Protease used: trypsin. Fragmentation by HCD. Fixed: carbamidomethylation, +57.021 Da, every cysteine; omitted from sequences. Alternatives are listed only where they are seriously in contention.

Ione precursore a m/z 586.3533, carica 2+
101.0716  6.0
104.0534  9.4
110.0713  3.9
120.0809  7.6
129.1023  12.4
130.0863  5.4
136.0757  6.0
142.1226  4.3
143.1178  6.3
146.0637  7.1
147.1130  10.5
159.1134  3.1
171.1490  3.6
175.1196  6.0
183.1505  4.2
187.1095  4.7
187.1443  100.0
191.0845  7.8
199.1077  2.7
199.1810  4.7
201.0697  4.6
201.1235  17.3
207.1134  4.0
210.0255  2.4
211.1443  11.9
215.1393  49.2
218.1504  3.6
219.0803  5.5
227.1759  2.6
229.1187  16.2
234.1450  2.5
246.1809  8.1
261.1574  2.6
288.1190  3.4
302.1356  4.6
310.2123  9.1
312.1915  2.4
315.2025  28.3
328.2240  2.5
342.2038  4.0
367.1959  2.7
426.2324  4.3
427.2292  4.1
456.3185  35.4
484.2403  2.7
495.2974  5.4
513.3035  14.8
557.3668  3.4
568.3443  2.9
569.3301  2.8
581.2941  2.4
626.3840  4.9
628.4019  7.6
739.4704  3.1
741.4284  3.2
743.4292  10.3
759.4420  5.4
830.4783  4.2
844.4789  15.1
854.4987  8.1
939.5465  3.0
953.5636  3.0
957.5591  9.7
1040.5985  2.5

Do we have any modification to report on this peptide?
Negative.

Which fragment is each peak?
147.1130: y1
246.1809: y2
456.3185: y4
557.3668: y5
628.4019: y6
743.4292: y7
844.4789: y8
957.5591: y9
215.1393: b2
328.2240: b3
129.1023: y1-H2O
130.0863: y1-NH3
939.5465: y9-H2O
310.2123: b3-H2O
187.1443: a2
183.1505: internal PL-CO
199.1077: internal TP
199.1810: internal LL-CO
211.1443: internal PL
227.1759: internal LL
288.1190: internal TDA
312.1915: internal TPL

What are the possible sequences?
TLLTDATPLVK
Estimated confidence: 99%